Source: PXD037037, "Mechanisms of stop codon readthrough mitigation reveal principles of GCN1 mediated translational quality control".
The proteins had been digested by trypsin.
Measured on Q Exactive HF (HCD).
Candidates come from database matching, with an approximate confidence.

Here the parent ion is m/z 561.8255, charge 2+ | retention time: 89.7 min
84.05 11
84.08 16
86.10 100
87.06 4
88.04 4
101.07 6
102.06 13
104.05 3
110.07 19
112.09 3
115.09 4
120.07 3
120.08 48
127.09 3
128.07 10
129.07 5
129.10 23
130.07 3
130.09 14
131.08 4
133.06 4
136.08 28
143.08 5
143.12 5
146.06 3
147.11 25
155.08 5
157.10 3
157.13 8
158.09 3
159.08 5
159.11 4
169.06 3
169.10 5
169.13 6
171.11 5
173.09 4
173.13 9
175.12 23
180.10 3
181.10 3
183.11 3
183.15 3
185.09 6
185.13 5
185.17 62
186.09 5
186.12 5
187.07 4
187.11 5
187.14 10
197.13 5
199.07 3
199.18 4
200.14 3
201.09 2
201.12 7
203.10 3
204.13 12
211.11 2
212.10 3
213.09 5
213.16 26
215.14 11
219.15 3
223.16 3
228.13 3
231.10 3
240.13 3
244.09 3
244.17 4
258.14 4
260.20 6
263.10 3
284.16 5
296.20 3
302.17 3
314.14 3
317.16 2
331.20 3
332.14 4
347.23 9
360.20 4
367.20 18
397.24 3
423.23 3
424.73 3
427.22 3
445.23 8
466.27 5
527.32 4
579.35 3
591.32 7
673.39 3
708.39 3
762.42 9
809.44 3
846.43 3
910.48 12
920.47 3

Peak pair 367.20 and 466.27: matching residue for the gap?
With a residue mass of 99.07, valine (V) matches the gap of 99.07.

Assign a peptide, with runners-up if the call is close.
VLTTELVYGK
Conf.: 0.99

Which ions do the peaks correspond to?
86.10: immonium L/I; 185.17: a2; 136.08: immonium Y; 213.16: b2; 147.11: y1; 129.10: y1-H2O; 367.20: y3; 84.08: immonium K-NH3; 130.09: y1-NH3; 102.06: immonium E; 204.13: y2; 84.05: immonium E-H2O; 445.23: internal LTTE; 466.27: y4; 187.11: y2-NH3; 186.12: y2-H2O; 332.14: internal TTE; 708.39: y6; 579.35: y5; 809.44: y7; 397.24: b4-H2O; 296.20: b3-H2O; 314.14: internal TTE-H2O

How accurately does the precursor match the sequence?
The deviation from the calculated m/z of 561.8239 is +2.9 ppm.

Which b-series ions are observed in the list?
b2.